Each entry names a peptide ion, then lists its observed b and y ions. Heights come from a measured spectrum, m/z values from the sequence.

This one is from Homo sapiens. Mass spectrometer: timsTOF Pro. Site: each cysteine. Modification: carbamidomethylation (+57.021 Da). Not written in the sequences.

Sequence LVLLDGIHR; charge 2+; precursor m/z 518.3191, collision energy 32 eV
213.160 / 32.8 b2
312.178 / 26.2 y2
326.244 / 38.9 b3
425.262 / 24.1 y3
482.283 / 85.8 y4
597.310 / 100.0 y5
710.394 / 59.6 y6
823.478 / 64.7 y7
922.547 / 24.4 y8

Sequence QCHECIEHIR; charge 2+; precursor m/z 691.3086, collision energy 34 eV
425.262 / 100.0 y3
554.305 / 54.7 y4
667.389 / 45.3 y5
715.229 / 43.4 b5
827.419 / 90.6 y6
956.462 / 59.4 y7
1093.521 / 72.7 y8

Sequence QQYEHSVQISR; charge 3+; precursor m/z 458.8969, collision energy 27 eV
375.235 / 89.6 y3
478.251 / 56.9 y8 2+
503.294 / 52.0 y4
602.362 / 40.6 y5
686.289 / 30.7 b5
689.394 / 100.0 y6
826.453 / 27.2 y7
955.496 / 36.1 y8
1118.559 / 23.8 y9

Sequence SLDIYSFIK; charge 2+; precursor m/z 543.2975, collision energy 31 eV
201.123 / 38.8 b2
316.150 / 96.8 b3
407.265 / 41.1 y3
429.234 / 40.6 b4
494.297 / 59.8 y4
657.361 / 100.0 y5
770.445 / 45.7 y6
885.472 / 51.1 y7
998.556 / 18.7 y8

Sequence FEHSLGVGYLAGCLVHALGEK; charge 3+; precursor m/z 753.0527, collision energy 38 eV
276.155 / 33.3 y2
333.177 / 30.1 y3
414.177 / 25.5 b3
433.758 / 62.5 y8 2+
446.261 / 54.2 y4
495.738 / 100.0 b9 2+
501.209 / 33.3 b4
517.298 / 48.6 y5
542.284 / 45.4 y10 2+
552.280 / 71.8 b10 2+
577.803 / 50.9 y11 2+
614.293 / 18.5 b5
634.345 / 52.3 y12 2+
654.357 / 81.9 y6
671.315 / 34.3 b6
696.324 / 33.3 b13 2+
715.877 / 51.9 y13 2+
744.387 / 48.1 y14 2+
753.425 / 38.9 y7
770.383 / 43.1 b7
802.401 / 58.8 b15 2+
822.432 / 33.3 y16 2+
827.405 / 66.7 b8
866.509 / 37.5 y8
922.490 / 50.9 y18 2+
990.468 / 43.1 b9
991.501 / 19.0 b19 2+
1026.540 / 54.6 y9
1083.562 / 38.4 y10
1103.552 / 22.2 b10
1154.599 / 50.9 y11
1174.589 / 27.8 b11
1231.611 / 27.8 b12
1267.683 / 9.7 y12

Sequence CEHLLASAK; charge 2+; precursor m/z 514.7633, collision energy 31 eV
427.139 / 100.0 b3
489.303 / 30.1 y5
540.224 / 69.2 b4
602.387 / 60.9 y6
653.308 / 34.3 b5
739.446 / 54.8 y7
811.377 / 6.8 b7

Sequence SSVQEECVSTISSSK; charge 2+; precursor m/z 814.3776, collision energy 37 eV
321.177 / 52.4 y3
402.198 / 69.0 b4
408.209 / 68.3 y4
521.293 / 36.5 y5
531.241 / 100.0 b5
622.341 / 59.5 y6
709.373 / 31.0 y7
808.441 / 50.8 y8
919.383 / 90.5 b8
968.472 / 46.8 y9
1006.415 / 20.6 b9
1097.514 / 23.8 y10
1226.557 / 65.1 y11
1354.615 / 73.8 y12

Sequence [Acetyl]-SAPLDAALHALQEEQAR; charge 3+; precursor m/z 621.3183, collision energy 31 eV
503.257 / 44.2 y4
632.300 / 65.2 y5
668.325 / 41.3 b7
668.852 / 58.0 y12 2+
726.365 / 72.5 y13 2+
760.358 / 81.2 y6
782.908 / 58.7 y14 2+
831.434 / 100.0 y15 2+
873.442 / 54.3 y7
944.480 / 55.1 y8
1081.538 / 56.5 y9

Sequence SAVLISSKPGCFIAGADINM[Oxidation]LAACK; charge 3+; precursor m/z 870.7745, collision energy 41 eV
258.145 / 61.4 b3
307.143 / 76.2 y2
371.229 / 100.0 b4
378.181 / 36.0 y3
449.218 / 74.6 y4
484.313 / 45.0 b5
562.302 / 40.7 y5
571.345 / 40.2 b6
658.377 / 46.0 b7
709.337 / 46.0 y6
780.416 / 55.6 b16 2+
786.472 / 29.6 b8
823.380 / 10.6 y7
912.926 / 67.7 y17 2+
936.464 / 32.8 y8
1051.491 / 33.9 y9
1064.005 / 55.6 y20 2+
1120.547 / 42.3 y21 2+
1122.528 / 36.5 y10
1177.089 / 13.2 y22 2+
1179.550 / 51.3 y11
1250.587 / 37.0 y12

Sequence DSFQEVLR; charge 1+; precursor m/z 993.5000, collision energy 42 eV
478.193 / 100.0 b4
516.314 / 50.5 y4
607.236 / 88.4 b5
644.373 / 62.1 y5
819.388 / 60.0 b7
878.473 / 77.9 y7

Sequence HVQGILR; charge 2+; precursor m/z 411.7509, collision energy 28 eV
237.135 / 6.5 b2
288.203 / 9.3 y2
365.193 / 10.4 b3
401.287 / 5.9 y3
422.215 / 1.1 b4
458.309 / 27.0 y4
535.299 / 5.4 b5
586.367 / 100.0 y5
685.436 / 66.7 y6

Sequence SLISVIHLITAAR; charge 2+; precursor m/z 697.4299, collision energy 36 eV
500.308 / 47.6 b5
531.325 / 42.7 y5
613.392 / 64.2 b6
644.409 / 75.2 y6
750.451 / 66.9 b7
781.468 / 100.0 y7
863.535 / 32.4 b8
894.552 / 61.4 y8
976.619 / 64.8 b9
993.620 / 57.9 y9
1077.667 / 31.7 b10
1080.652 / 59.3 y10
1193.736 / 49.7 y11

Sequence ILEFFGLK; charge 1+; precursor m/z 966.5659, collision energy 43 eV
317.218 / 100.0 y3
464.287 / 93.0 y4
503.286 / 94.0 b4
650.355 / 93.0 b5
740.398 / 66.0 y6
820.460 / 97.0 b7

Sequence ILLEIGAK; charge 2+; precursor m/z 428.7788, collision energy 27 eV
218.150 / 78.3 y2
227.175 / 100.0 b2
275.171 / 45.6 y3
388.255 / 75.5 y4
517.298 / 58.9 y5
630.382 / 48.9 y6
743.466 / 51.1 y7